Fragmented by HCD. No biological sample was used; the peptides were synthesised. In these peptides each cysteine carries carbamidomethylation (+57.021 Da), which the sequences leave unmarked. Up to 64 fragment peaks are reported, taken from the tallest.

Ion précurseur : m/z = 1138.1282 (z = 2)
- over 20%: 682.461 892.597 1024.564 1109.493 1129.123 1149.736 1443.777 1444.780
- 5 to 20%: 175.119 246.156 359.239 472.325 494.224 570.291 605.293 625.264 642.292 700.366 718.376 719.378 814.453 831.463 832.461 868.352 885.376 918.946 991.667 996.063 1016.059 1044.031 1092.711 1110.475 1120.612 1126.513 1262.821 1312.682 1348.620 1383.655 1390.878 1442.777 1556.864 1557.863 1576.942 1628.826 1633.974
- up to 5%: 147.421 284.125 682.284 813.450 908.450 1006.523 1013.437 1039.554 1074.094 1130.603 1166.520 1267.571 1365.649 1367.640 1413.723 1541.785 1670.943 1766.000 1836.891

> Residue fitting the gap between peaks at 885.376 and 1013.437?
With a residue mass of 128.059, glutamine (Q) matches the gap of 128.061.

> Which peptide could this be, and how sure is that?
QVGPEMGGEQLGTVPLPILLAR
Posterior probability: 99%

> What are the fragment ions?
y1: 175.119
y2: 246.156
y3: 359.239
y4: 472.325
y6: 682.461
y8: 892.597
y9: 991.667
y10: 1092.711
y11: 1149.736
y12: 1262.821
y13: 1390.878
y15: 1576.942
y16: 1633.974
y19^2+: 996.063
y20^2+: 1024.564
y21^2+: 1074.094
b6: 642.292
b9: 885.376
b10: 1013.437
b11: 1126.513
b14: 1383.655
y20-NH3^2+: 1016.059
b5-NH3: 494.224
b6-NH3: 625.264
b7-NH3: 682.284
b9-NH3: 868.352
b11-NH3: 1109.493
b12-NH3: 1166.520
b13-NH3: 1267.571
b14-H2O: 1365.649
precursor-H2O^2+: 1129.123
int(GPE): 284.125

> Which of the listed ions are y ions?
y1, y2, y3, y4, y6, y8, y9, y10, y11, y12, y13, y15, y16, y19, y20 and y21.

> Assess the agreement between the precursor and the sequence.
Calc. m/z 1138.1276, error +0.6 ppm.

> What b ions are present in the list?
b6, b9, b10, b11 and b14.

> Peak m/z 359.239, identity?
Assignment for m/z 359.239: y3, i.e. the last 3 residues (LAR), charge 1+.